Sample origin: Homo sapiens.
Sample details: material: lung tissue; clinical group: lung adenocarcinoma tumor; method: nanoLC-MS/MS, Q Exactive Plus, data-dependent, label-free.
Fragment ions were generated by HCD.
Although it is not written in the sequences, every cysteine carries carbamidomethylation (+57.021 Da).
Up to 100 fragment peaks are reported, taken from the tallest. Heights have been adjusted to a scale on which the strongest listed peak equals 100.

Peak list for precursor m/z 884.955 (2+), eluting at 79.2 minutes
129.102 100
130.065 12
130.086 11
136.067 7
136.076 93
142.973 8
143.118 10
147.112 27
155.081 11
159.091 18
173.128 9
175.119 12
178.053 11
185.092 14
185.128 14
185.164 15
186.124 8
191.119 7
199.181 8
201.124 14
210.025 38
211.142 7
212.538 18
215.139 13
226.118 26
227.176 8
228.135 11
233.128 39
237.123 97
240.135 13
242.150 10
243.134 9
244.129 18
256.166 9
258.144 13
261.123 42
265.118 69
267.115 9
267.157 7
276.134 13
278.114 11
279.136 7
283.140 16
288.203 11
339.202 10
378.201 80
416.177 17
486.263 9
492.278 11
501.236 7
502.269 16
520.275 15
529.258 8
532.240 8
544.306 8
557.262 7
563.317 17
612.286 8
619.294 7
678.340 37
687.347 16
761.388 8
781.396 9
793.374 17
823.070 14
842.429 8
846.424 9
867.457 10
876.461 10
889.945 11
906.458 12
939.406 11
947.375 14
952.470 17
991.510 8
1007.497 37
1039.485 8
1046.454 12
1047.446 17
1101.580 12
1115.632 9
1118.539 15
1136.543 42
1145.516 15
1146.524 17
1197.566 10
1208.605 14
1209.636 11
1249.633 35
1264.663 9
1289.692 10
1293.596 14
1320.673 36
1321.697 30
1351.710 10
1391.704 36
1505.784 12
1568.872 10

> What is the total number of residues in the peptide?
It has 16 residues.

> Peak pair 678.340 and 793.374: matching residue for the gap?
Between the peaks lies a gap of 115.034, matching aspartate (D), for which the residue mass is 115.027.

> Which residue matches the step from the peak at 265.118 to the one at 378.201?
The step is 113.083; leucine or isoleucine (L/I) has residue mass 113.084 and matches it.

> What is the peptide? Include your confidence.
TYLAALETLDN[Deamidated]GKPYV
Conf.: 99%
Other possibilities: none found

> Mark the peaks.
| m/z | ion |
|---|---|
| 237.123 | a2 |
| 136.076 | immonium Y |
| 378.201 | b3 |
| 265.118 | b2 |
| 1136.543 | y10 |
| 1007.497 | y9 |
| 678.340 | y6 |
| 1320.673 | y12 |
| 1391.704 | b13 |
| 1249.633 | y11 |
| 793.374 | y7 |
| 563.317 | y5 |
| 416.177 | int DN[Deamidated]GK |
| 687.347 | b13-H2O^2 |
| 502.269 | b5-H2O |
| 520.275 | b5 |
| 1118.539 | y10-H2O |
| 906.458 | y8 |
| 492.278 | a5 |
| 256.166 | int LAA |

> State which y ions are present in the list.
y5, y6, y7, y8, y9, y10, y11 and y12.